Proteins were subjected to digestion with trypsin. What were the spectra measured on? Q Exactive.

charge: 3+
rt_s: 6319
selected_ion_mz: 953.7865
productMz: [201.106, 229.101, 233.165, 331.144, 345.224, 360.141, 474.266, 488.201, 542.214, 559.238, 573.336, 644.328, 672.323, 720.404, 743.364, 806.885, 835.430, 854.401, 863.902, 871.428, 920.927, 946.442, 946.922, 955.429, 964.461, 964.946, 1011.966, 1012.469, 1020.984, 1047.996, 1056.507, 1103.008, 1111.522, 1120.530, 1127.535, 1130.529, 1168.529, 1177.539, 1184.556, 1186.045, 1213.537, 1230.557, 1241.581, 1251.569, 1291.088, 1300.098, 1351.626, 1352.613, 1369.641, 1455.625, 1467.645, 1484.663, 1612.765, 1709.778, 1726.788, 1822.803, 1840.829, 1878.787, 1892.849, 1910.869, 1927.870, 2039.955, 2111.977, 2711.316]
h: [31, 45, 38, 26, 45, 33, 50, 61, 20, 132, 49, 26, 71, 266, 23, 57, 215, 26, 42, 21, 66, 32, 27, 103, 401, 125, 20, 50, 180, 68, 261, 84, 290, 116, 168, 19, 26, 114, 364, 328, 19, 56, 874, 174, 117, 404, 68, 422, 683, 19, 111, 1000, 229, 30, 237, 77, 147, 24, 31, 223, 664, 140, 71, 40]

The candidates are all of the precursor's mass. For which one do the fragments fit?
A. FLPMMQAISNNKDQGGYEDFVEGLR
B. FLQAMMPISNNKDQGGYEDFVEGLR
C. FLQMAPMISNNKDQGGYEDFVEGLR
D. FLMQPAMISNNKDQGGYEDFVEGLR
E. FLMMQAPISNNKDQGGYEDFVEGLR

The answer is A. b and y ions matched: 25 for A, 20 for B, 20 for C, 20 for D and 20 for E.

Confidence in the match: 0.99
Fragment matches: {"internal PM-CO": 201.106, "internal PM": 229.101, "a2": 233.165, "internal MQA": 331.144, "y3": 345.224, "internal PMM": 360.141, "y4": 474.266, "internal PMMQ": 488.201, "internal PMMQA": 559.238, "y5": 573.336, "internal PMMQAI": 672.323, "y6": 720.404, "y14++": 806.885, "y7": 835.430, "y15++": 863.902, "y16++": 920.927, "y17-H2O++": 955.429, "y8": 964.461, "y18-H2O++": 1011.966, "y18-NH3++": 1012.469, "y18++": 1020.984, "y19-NH3++": 1047.996, "y19++": 1056.507, "y20-H2O++": 1111.522, "y20++": 1120.530, "y9": 1127.535, "y21-NH3++": 1177.539, "y10": 1184.556, "y21++": 1186.045, "b11-NH3": 1230.557, "y11": 1241.581, "y22++": 1251.569, "y23-H2O++": 1291.088, "y23++": 1300.098, "y12-H2O": 1351.626, "y12-NH3": 1352.613, "y12": 1369.641, "y13-NH3": 1467.645, "y13": 1484.663, "y14": 1612.765, "y15-NH3": 1709.778, "y15": 1726.788, "y16": 1840.829, "y17-NH3": 1910.869, "y17": 1927.870, "y19": 2111.977}